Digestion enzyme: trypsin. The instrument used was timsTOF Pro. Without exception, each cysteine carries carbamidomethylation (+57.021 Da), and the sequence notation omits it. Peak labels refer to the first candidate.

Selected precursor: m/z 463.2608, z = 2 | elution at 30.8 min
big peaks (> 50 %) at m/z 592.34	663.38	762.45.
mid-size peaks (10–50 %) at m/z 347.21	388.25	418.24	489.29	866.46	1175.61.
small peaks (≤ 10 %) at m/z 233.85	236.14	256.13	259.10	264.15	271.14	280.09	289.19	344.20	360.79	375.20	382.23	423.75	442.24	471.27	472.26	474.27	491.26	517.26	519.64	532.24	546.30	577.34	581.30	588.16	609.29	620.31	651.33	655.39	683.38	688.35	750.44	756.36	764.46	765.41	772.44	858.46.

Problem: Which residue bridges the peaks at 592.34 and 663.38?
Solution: A gap of 71.04 fits alanine (A), residue mass 71.04.

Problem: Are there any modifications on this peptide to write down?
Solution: No modifications to list.

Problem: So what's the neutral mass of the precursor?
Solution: Evaluating 2 × (m/z − 1.00728) gives 924.507 Da.

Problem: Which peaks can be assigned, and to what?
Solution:
289.19 y3 +AAK
388.25 y4 +V
592.34 y6 +GF
663.38 y7 +A
762.45 y8 +V

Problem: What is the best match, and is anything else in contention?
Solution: YVAGFVAAK
Match confidence: 0.99

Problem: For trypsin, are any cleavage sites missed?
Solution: No site was missed.

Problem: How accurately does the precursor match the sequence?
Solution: Since the calculated m/z is 463.2607, the error works out to +0.2 ppm.

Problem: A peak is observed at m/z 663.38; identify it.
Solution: m/z: 663.38 | Ion: y7 | Description: the last 7 residues (AGFVAAK), charge 1+